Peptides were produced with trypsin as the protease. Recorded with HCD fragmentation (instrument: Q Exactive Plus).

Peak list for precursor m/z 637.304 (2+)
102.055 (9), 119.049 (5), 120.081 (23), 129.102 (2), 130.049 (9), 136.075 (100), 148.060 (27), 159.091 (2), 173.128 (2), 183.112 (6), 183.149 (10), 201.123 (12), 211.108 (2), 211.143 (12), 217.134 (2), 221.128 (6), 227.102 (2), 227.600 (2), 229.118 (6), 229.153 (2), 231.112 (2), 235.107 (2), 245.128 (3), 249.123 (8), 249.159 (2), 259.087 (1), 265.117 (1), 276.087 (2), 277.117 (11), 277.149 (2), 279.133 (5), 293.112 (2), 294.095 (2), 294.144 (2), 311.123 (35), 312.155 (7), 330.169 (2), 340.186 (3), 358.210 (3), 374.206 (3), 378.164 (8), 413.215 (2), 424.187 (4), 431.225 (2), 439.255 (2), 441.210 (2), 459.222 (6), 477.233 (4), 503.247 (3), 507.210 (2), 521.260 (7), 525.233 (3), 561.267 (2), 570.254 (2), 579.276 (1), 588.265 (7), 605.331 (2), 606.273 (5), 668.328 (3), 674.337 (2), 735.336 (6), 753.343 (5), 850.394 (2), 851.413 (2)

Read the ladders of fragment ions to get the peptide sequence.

Neutral mass 1272.593 Da (precursor m/z 637.304, 2+).

y series, reading in from the C-terminus, initial value water plus a proton (19.018):
y1 148.060: +129.042 = E
y2 311.123: +163.063 = Y
y4 521.260: +210.137 = a mass that would fit L/I + P
y5 668.328: +147.068 = F
Taking the last y ion from MH+ leaves 605.27 = residues left unassigned

b ions, from the N-terminus, starting at a proton (1.007):
b2 229.118: +228.111 = a mass that would fit D + L/I, or E + V, or M + P
b3 330.169: +101.051 = T
b4 477.233: +147.064 = F
b5 606.273: +129.040 = E
b6 753.343: +147.070 = F
b7 850.394: +97.051 = P
Step from the last b ion to MH+ less water: 405.20 = residues left unassigned

The complement of y 311.123 lies 113.09 from b 850.394: L/I

Together the steps give <gap 228.111>TFEFPLYE, with each open stretch written as its mass. L is written for L/I.

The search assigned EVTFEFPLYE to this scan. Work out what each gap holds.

228.111 Da is EV, whose residues add up to 228.111.
Peptide mass: 1272.591 Da (calculated).

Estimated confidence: secure, 99%
Interpreted peaks: y1+ (148.060); y2+ (311.123); y4+ (521.260); y5+ (668.328); b2+ (229.118); b3+ (330.169); b4+ (477.233); b5+ (606.273); b6+ (753.343); b7+ (850.394); y1-H2O+ (130.049); y2-H2O+ (293.112); y4-H2O+ (503.247); b2-H2O+ (211.108); b3-H2O+ (312.155); b4-H2O+ (459.222); b5-H2O+ (588.265); b6-H2O+ (735.336); a1+ (102.055); a2+ (201.123); int(PL-CO) (183.149); int(PL) (211.143); int(FP-CO) (217.134); int(TF-CO) (221.128); int(TF-H2O) (231.112); int(FP) (245.128); int(TF) (249.123); int(FE) (277.117); int(FPL) (358.210); int(PLY) (374.206); int(TFE) (378.164); int(FEF) (424.187); int(TFEF) (525.233); F immonium (120.081); Y immonium (136.075)